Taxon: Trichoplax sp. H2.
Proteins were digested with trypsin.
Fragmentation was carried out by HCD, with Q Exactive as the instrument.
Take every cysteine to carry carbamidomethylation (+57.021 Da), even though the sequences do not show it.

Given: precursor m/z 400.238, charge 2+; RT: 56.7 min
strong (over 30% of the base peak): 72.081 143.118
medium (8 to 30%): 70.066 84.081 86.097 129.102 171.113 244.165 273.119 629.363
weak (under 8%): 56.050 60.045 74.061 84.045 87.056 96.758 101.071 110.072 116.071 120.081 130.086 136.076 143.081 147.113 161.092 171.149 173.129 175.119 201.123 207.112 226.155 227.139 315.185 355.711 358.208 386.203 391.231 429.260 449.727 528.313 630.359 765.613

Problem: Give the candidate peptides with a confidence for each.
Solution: AVTGNLPK
ID confidence: good, 90%

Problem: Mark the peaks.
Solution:
* 70.066 = P immonium
* 72.081 = V immonium
* 74.061 = T immonium
* 84.081 = K-NH3 immonium
* 86.097 = L/I immonium
* 87.056 = N immonium
* 129.102 = y1-H2O
* 130.086 = y1-NH3
* 143.118 = a2
* 147.113 = y1
* 171.113 = b2
* 173.129 = internal VT-CO
* 201.123 = internal VT
* 226.155 = y2-H2O
* 227.139 = y2-NH3
* 244.165 = y2
* 273.119 = internal TGN
* 315.185 = y6 2+
* 355.711 = y7-H2O 2+
* 386.203 = internal TGNL
* 391.231 = precursor-H2O 2+
* 528.313 = y5
* 629.363 = y6

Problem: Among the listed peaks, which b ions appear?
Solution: b2.

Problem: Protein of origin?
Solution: Uncharacterized protein (TRIADDRAFT_23113, B3RSZ3, Trichoplax adhaerens), residues 531 to 538.

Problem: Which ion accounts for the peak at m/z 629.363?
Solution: It is y6 at m/z 629.363: the last 6 residues (TGNLPK), charge 1+.

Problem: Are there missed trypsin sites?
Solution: None present.